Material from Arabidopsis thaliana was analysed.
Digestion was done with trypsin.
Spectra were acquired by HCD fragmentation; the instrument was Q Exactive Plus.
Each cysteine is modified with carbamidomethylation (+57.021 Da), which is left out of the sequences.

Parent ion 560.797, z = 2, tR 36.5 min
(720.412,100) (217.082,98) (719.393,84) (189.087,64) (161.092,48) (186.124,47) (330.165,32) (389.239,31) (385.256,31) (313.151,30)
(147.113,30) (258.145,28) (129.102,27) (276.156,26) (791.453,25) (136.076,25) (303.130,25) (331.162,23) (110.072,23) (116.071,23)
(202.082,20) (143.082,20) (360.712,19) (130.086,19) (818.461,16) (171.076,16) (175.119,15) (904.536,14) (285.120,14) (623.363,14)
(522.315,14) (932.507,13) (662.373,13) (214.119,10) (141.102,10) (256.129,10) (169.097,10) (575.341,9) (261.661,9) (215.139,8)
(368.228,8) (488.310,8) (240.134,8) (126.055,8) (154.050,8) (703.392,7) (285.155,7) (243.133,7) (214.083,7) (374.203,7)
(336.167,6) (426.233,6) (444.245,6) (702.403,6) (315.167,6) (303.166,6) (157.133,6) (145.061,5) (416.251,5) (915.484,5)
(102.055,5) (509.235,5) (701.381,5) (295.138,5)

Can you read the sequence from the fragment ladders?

Converting the precursor at m/z 560.797 (2+) to neutral mass gives 1119.579 Da.

Series: y; read from: C-terminus; start: water plus a proton (19.018):
y1 147.113: +128.095 = K
y2 276.156: +129.043 = E
y3 389.239: +113.083 = L/I
y4 488.310: +99.071 = V
y5 575.341: +87.031 = S
y6 662.373: +87.032 = S
y7 719.393: +57.020 = G
y8 818.461: +99.068 = V
y9 932.507: +114.046 = N
How far from the last y ion to MH+? 188.08 = possibly G + M, or S + T

b ions read from the N-terminal end; the starting point is a proton (1.007):
b2 189.087: +188.080 = possibly G + M, or S + T
b3 303.130: +114.043 = N

These steps get as far as <188.080>NVGSSVLEK, leaving the gaps open. Leu and Ile weigh the same, so both are written L.

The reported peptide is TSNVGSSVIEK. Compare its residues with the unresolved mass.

Gap 188.080 -> TS (188.080)
Whole peptide: calculated 1119.577 Da, measured 1119.579.

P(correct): 0.99
Interpreted peaks: immonium E 102.055 | y1-H2O 129.102 | y1-NH3 130.086 | y1 147.113 | a2 161.092 | b2-H2O 171.076 | b2 189.087 | y2-H2O 258.145 | y2 276.156 | b3-H2O 285.120 | b3 303.130 | int(VGSS) 331.162 | y3 389.239 | y4 488.310 | y5 575.341 | y6 662.373 | y7-H2O 701.381 | y7 719.393 | y8 818.461 | y9-NH3 915.484 | y9 932.507